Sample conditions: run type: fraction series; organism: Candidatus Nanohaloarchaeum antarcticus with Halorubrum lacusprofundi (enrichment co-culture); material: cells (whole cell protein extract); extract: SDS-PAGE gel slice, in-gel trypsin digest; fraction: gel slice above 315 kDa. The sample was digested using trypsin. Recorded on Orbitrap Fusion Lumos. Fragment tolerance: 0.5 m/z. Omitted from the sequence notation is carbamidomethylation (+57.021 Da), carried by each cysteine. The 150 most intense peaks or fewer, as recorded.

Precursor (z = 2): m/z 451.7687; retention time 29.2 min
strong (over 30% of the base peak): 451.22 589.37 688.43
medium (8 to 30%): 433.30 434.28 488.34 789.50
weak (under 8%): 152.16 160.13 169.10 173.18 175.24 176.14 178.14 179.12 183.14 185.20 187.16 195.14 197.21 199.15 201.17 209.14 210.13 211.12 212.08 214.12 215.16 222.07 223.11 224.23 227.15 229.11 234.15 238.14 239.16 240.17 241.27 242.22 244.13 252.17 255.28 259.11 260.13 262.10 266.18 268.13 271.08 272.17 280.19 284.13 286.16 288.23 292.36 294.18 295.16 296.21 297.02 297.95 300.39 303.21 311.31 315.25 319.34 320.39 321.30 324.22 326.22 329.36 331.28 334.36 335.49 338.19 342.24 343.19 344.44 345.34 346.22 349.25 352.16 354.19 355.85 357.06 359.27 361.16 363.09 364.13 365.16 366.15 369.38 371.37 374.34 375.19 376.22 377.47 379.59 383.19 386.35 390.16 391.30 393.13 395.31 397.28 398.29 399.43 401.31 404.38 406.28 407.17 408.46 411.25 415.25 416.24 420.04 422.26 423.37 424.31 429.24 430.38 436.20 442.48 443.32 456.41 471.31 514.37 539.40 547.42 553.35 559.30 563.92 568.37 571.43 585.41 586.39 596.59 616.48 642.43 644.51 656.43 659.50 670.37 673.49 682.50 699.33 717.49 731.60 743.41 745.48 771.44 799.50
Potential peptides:
  LTVTEALR (confident, 99%)
Explained intensity: 31%
Bonds covered: 7 of 7
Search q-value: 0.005
Identified fragments: 175.24: y1, 187.16: a2, 197.21: b2-H2O, 215.16: b2, 288.23: y2, 296.21: b3-H2O, 359.27: y3, 397.28: b4-H2O, 415.25: b4, 488.34: y4, 589.37: y5, 688.43: y6, 789.50: y7